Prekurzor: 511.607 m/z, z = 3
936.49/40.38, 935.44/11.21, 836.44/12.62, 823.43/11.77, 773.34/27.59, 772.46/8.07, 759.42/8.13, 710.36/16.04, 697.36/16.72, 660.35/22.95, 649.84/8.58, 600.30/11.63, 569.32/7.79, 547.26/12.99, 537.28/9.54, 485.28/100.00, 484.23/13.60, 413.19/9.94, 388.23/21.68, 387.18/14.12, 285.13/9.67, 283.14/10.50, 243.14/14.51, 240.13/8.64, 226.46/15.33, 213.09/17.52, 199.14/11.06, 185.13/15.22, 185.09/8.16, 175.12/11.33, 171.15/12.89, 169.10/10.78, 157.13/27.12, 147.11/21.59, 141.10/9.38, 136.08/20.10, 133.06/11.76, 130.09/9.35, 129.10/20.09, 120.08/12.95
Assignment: LAQFHPAAPDPGGVR (0.90)
Mods: none | Calculated mass: 1531.7896 Da | Matched intensity: 60% | Neutral mass: 1531.799 Da | Residues the ladder does not order: Q3-F4, P6-A8, G12-V14
Fragment annotation: 120.08: immonium F, 141.10: int. PA-CO, 157.13: a2, 169.10: int. PA, 175.12: y1, 185.09: int. PD-CO, 185.13: b2, 213.09: int. PD, 240.13: int. PAA, 243.14: y5 2+, 285.13: int. FH, 388.23: y4, 413.19: int. QFH, 484.23: int. AQFH, 485.28: y5, 537.28: y11 2+, 600.30: y6, 697.36: y7, 710.36: y14 2+, 836.44: b8, 936.49: y10

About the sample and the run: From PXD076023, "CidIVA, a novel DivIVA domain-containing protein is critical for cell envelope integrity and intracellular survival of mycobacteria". Proteins were digested with trypsin. The peptide ions were fragmented by HCD; the mass spectrometer was orbitrap.